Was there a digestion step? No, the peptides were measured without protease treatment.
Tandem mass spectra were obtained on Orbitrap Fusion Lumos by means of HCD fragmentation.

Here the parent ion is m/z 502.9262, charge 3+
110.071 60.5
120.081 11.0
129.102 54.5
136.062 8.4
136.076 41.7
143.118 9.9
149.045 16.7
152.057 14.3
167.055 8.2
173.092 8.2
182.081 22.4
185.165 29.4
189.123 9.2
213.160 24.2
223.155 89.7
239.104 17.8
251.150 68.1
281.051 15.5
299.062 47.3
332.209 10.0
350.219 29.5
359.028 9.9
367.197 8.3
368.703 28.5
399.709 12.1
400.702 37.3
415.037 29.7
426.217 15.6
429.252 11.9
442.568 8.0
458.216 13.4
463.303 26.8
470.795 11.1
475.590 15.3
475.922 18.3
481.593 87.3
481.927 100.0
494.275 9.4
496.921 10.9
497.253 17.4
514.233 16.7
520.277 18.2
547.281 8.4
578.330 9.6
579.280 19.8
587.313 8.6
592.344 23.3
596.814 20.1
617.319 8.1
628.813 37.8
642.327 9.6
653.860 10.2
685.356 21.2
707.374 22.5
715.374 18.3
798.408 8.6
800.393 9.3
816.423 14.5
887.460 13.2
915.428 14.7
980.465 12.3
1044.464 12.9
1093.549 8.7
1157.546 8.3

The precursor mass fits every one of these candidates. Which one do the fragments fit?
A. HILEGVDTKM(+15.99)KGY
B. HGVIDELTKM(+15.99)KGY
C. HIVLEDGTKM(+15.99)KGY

Best fit: C

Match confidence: high
Annotated peaks: 182.081 y1, 239.104 y2, 367.197 y3, 514.233 y4, 642.327 y5, 800.393 y7, 400.702 y7++, 915.428 y8, 458.216 y8++, 1044.464 y9, 1157.546 y10, 579.280 y10++, 628.813 y11++, 685.356 y12++, 251.150 b2, 350.219 b3, 463.303 b4, 592.344 b5, 707.374 b6, 578.330 y5-CH4SO, 368.703 y7-CH4SO++, 426.217 y8-CH4SO++, 980.465 y9-CH4SO, 1093.549 y10-CH4SO, 547.281 y10-CH4SO++, 596.814 y11-CH4SO++, 332.209 b3-H2O, 223.155 a2, 481.593 parent-CH4SO+++, 496.921 parent-H2O+++, 497.253 parent-NH3+++, 185.165 int. IV-CO, 213.160 int. IV, 110.071 imm. H, 136.076 imm. Y, 481.927 parent-CH4SO+++ 13C